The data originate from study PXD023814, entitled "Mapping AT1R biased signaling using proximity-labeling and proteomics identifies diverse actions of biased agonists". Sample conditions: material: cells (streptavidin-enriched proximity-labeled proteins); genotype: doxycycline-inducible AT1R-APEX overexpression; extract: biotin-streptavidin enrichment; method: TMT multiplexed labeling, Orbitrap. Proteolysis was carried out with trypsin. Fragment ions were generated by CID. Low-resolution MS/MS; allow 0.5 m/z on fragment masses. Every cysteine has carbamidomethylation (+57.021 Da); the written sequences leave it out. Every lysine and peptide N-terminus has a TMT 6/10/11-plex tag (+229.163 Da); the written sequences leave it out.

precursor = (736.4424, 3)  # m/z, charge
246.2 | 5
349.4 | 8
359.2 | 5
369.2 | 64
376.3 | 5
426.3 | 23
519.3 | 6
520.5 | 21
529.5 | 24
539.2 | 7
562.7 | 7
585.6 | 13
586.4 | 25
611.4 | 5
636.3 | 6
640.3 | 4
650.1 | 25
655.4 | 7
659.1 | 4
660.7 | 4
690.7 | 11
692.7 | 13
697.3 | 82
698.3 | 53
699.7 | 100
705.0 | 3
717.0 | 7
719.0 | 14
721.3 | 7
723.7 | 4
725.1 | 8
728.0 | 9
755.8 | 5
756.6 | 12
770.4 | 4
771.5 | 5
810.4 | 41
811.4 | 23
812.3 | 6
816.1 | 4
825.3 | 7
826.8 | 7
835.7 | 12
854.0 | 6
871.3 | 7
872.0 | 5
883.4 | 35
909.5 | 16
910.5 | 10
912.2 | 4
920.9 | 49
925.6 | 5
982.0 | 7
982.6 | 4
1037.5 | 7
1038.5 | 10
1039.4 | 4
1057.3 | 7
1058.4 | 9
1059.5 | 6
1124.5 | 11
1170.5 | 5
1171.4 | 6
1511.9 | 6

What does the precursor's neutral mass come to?
Taking the proton mass 1.00728 off the m/z and then multiplying by 3 gives 2206.305 Da.

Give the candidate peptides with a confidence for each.
AIQIDTWLQVIPQLIAR (secure)

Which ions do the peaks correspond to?
246.2 is y2; 349.4 is y6^2+; 359.2 is y3; 519.3 is y9^2+; 529.5 is b7^2+; 585.6 is b8^2+; 650.1 is b9^2+; 655.4 is b4; 697.3 is y6; 699.7 is b10^2+; 755.8 is b11^2+; 770.4 is b5; 810.4 is y7; 811.4 is y7 isotope; 871.3 is b6; 909.5 is y8; 910.5 is y8 isotope; 1037.5 is y9; 1057.3 is b7; 1170.5 is b8